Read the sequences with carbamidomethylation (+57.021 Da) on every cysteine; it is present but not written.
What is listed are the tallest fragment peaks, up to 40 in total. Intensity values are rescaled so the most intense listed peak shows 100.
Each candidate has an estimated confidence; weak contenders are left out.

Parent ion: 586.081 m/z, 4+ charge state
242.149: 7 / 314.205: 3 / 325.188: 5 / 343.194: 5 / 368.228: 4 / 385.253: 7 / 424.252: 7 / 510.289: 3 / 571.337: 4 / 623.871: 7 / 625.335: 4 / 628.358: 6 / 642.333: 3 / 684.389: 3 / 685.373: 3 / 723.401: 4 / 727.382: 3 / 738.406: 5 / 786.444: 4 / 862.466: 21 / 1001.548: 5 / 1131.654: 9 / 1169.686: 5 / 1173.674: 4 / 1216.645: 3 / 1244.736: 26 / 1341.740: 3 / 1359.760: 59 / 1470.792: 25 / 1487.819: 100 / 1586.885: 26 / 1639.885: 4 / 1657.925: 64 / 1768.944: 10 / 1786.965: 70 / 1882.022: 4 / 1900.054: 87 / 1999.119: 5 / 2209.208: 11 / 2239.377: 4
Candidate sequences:
  LQTVLEAVQDLLRPHGWPLR: confident, 99%
Elemental formula: C107H173N31O28; Share of listed intensity explained: 91%; Protein match: Beta-parvin (Parvb, Q9ES46); Protein positions: 150-169; Organism: Mus musculus; Measured neutral mass: 2340.295 Da
Fragment matches:
* 1487.819 = y12
* 1900.054 = y16
* 1786.965 = y15
* 1657.925 = y14
* 1359.760 = y11
* 1586.885 = y13
* 1244.736 = y10
* 1470.792 = y12-NH3
* 862.466 = y7
* 1768.944 = y15-H2O
* 1131.654 = y9
* 242.149 = b2
* 424.252 = b4-H2O
* 385.253 = y3
* 628.358 = y5
* 343.194 = b3
* 325.188 = b3-H2O
* 1001.548 = y8-NH3
* 1999.119 = y17
* 738.406 = b7-NH3
* 368.228 = y3-NH3
* 1882.022 = y16-H2O
* 571.337 = y4
* 685.373 = b18+++
* 684.389 = b6
* 314.205 = internal-TVL
* 1341.740 = y11-H2O

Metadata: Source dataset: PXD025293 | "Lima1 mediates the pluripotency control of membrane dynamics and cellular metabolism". The biological source of the sample is Mus musculus. Experimental condition: treatment: proximity-dependent biotinylation of Lima1 interactors; extract: anti-biotin antibody enrichment of biotinylated peptides. Protease used: trypsin. Run on timsTOF Pro. Charge deconvolution was applied to those fragments whose charge was readable.